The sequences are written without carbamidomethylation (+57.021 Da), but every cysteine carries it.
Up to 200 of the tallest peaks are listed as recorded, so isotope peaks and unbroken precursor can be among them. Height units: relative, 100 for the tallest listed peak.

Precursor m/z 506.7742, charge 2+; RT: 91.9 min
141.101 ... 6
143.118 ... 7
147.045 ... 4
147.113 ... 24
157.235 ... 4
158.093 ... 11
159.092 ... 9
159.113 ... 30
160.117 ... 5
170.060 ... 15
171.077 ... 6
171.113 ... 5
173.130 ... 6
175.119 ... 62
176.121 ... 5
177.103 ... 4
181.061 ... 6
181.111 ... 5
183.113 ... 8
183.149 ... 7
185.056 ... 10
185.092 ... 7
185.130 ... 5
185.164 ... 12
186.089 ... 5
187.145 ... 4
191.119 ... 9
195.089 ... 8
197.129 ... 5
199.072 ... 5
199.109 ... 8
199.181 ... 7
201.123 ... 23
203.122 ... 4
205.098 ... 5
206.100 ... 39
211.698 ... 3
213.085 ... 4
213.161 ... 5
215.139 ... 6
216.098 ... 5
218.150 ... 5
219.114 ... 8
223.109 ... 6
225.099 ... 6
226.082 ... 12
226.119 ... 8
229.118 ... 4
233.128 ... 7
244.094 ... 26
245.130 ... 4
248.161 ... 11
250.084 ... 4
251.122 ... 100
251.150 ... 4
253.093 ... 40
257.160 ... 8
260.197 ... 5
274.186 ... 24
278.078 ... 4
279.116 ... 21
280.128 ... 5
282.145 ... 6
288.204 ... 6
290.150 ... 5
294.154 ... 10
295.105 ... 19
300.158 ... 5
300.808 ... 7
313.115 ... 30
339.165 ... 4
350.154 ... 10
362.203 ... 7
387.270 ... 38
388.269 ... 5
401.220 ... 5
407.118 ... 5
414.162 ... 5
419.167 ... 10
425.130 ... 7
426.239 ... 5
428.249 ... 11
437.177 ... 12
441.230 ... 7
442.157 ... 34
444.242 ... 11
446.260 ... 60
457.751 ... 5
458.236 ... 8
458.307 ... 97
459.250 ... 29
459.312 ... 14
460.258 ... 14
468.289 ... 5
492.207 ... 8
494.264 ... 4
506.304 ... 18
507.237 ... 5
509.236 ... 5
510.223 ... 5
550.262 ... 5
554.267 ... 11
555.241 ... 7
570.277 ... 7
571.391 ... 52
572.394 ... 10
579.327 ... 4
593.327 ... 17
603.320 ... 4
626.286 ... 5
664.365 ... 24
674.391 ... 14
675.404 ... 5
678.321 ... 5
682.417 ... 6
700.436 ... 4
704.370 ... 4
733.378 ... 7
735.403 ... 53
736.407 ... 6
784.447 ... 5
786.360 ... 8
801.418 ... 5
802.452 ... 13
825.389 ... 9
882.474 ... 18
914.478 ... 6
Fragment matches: {"158.093": "y(1)-NH3", "171.077": "a(2)", "175.119": "y(1)", "176.121": "y(1) iso1", "181.061": "b(2)-H2O", "199.072": "b(2)", "257.160": "y(2)-NH3", "274.186": "y(2)", "295.105": "b(3)-H2O", "313.115": "b(3)", "387.270": "y(3)", "414.162": "a(4)", "425.130": "b(4)-NH3", "442.157": "b(4)", "458.307": "y(4)", "459.312": "y(4) iso1", "555.241": "b(5)", "571.391": "y(5)", "572.394": "y(5) iso1", "626.286": "b(6)", "682.417": "y(6)-H2O", "700.436": "y(6)"}
Likeliest peptide: [-17.0265]-QSNELALVR (99%)
Formula: C43H73N13O15 | Precursor mass error: -1.0 ppm | Matched intensity: 29% | Bond coverage: 7 of 8 | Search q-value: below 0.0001 | Organism: Rattus norvegicus | Measured neutral mass: 1011.534 Da
Likely interfering peptide: MFAAFPTTK (2+, m/z 507.26): y(1) 147.113, y(2) 248.161, b(2) 279.116, b(3) 350.154, y(4) 446.260, y(5) 593.327, y(6) 664.365, y(7) 735.403, y(8) 882.474

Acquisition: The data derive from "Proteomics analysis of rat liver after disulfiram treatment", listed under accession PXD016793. The sample was taken from Rattus norvegicus. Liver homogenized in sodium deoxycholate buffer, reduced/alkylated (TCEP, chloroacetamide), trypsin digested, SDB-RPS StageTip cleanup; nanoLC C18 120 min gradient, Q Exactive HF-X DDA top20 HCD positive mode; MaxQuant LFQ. Sample conditions: strain: Sprague-Dawley; material: liver; treatment: disulfiram; dose: 100 mg/kg body weight; medium: standard diet; time: 12 weeks. Enzyme used for proteolysis: trypsin. Fragmentation = HCD.